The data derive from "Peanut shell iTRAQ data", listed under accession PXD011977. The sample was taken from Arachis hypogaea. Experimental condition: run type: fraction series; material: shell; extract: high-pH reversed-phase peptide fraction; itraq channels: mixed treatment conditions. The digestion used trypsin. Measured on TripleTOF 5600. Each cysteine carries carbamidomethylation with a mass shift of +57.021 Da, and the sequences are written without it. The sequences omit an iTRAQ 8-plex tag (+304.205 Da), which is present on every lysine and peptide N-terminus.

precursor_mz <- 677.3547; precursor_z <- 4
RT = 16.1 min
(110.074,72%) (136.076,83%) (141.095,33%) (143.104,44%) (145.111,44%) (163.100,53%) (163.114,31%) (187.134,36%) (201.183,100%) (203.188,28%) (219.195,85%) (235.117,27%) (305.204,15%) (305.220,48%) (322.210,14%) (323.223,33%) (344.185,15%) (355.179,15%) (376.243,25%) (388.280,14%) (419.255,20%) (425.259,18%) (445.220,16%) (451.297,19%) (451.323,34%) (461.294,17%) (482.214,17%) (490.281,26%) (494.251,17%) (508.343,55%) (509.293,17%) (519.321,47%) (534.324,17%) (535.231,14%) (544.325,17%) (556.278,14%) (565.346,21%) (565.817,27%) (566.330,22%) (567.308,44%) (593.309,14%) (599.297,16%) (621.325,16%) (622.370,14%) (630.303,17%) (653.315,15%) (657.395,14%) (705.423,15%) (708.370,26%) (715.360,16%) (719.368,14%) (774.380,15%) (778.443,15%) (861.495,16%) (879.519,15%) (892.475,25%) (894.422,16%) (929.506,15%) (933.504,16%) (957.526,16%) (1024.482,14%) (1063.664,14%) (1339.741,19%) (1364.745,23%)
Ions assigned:
- imm. H, 110.074
- imm. Y, 136.076
- y1+, 451.323
- y2+, 508.343
- PHGEN internal, 535.231
- b4++, 565.817
- b2+, 567.308
- y5+, 929.506
- b6+, 1364.745
Rank 1: FDMKPHGENIEEYGK (fairly high)
PTMs: only the fixed ones
Calculated mass: 2705.4251 Da
Bond coverage: 6 of 14
Precursor neutral mass: 2705.390 Da
Stretches of unproven order: F1-D2, M3-K4, P5-H6, G7-I10, E11-Y13